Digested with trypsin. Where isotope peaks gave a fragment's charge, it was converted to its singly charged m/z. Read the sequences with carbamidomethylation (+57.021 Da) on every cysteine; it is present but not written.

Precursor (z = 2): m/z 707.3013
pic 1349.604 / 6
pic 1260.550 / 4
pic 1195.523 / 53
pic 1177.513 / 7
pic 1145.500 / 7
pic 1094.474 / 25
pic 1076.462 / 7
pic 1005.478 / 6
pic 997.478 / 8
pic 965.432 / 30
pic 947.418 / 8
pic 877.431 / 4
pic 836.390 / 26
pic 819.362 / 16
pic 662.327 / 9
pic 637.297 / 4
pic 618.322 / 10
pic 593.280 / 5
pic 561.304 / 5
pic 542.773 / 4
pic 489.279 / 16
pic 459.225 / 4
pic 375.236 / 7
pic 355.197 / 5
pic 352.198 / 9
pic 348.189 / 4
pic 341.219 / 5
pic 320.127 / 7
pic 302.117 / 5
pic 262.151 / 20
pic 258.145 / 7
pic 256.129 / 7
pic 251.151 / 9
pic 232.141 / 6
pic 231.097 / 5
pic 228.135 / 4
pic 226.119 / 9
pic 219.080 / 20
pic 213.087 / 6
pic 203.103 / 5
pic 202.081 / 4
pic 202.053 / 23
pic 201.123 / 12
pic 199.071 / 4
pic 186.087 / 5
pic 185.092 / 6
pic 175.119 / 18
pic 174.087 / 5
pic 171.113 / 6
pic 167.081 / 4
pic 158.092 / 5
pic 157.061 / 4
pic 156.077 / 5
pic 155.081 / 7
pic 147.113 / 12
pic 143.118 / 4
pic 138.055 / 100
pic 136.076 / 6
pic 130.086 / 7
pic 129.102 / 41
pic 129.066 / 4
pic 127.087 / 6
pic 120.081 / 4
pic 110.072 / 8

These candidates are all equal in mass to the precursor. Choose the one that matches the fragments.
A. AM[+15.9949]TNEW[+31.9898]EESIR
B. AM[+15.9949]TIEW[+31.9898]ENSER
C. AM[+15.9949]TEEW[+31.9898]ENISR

Answer: C
Matched b and y ions by option: 6 for A, 5 for B and 11 for C.

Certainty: highly likely
Labelled peaks: b2-CH4SO at 155.081; y1-NH3 at 158.092; y1 at 175.119; b2 at 219.080; b3-CH4SO at 256.129; y2 at 262.151; b3-H2O at 302.117; b3 at 320.127; y3 at 375.236; y4 at 489.279; y5 at 618.322; y6-NH3 at 819.362; y6 at 836.390; y7-H2O at 947.418; y7 at 965.432; y8-H2O at 1076.462; y8 at 1094.474; y9-H2O at 1177.513; y9 at 1195.523